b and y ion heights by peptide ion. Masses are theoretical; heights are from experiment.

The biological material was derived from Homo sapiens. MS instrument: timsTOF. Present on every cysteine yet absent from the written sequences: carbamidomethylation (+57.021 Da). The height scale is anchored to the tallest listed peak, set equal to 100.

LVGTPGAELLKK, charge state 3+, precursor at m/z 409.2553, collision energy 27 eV
270.181 96 b3
388.292 50 y3
428.269 100 y8(2+)
501.376 46 y4
630.419 43 y5
758.477 85 y7
855.530 27 y8

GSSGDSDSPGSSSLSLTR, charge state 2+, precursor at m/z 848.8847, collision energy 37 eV
276.167 30 y2
389.251 57 y3
476.283 68 y4
491.173 39 b6
589.367 49 y5
606.200 26 b7
676.399 36 y6
693.232 99 b8
763.431 33 y7
790.285 34 b9
850.463 100 y8
907.484 43 y9
934.338 20 b11
1004.537 84 y10
1021.370 45 b12
1091.569 39 y11
1206.596 22 y12
1221.487 54 b14
1293.628 49 y13
1308.519 69 b15
1465.677 32 y15
1522.650 45 b17

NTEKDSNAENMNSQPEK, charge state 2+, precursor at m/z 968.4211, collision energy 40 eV
373.208 91 y3
501.267 100 y4
588.262 76 b5
675.294 37 b6
1147.505 60 y10
1348.580 63 y12
1463.607 59 y13
1563.634 54 b14
1591.702 33 y14

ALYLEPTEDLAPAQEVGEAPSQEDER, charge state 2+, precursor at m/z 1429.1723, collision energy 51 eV
304.162 48 y2
419.188 100 y3
590.318 36 b5
860.374 47 y7
931.412 61 y8
1032.488 37 b9
1060.454 31 y9
1117.476 26 y10
1216.610 17 b11
1384.699 23 b13
1473.645 20 y13
1641.735 31 y15